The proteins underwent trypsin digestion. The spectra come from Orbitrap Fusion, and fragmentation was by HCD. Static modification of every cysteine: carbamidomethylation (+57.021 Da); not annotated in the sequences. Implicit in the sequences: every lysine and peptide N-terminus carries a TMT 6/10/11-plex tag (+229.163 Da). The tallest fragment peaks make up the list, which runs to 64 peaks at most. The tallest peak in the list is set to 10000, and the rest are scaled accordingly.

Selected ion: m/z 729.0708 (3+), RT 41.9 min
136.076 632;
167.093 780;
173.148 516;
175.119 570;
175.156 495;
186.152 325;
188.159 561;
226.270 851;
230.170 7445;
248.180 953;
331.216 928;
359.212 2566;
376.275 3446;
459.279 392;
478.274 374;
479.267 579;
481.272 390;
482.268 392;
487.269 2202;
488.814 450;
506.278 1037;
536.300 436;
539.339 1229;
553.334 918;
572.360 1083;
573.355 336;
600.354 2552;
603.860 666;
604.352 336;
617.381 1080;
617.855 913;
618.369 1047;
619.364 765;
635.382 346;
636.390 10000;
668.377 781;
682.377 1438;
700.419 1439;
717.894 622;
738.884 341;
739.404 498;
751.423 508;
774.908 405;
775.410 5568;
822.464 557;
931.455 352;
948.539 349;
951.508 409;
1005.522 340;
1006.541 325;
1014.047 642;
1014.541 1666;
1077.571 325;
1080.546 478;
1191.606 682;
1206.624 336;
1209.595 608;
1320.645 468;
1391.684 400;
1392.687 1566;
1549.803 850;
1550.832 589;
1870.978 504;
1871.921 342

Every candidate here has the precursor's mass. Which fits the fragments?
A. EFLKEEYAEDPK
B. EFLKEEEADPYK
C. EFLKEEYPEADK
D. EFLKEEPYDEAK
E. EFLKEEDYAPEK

Candidate B: EFLKEEEADPYK. Matches (b and y ions) = 10 for A, 18 for B, 10 for C, 10 for D and 10 for E.

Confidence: almost certain
What each peak is:
| m/z | ion |
|---|---|
| 376.28 | y1 |
| 539.34 | y2 |
| 636.39 | y3 |
| 751.42 | y4 |
| 822.46 | y5 |
| 951.51 | y6 |
| 1080.55 | y7 |
| 1209.60 | y8 |
| 359.21 | b1 |
| 506.28 | b2 |
| 619.36 | b3 |
| 488.81 | b4^2 |
| 553.33 | b5^2 |
| 617.86 | b6^2 |
| 682.38 | b7^2 |
| 717.89 | b8^2 |
| 1549.80 | b9 |
| 775.41 | b9^2 |
| 774.91 | y9-H2O^2 |
| 331.22 | a1 |
| 136.08 | immonium Y |
| 230.17 | tag ion |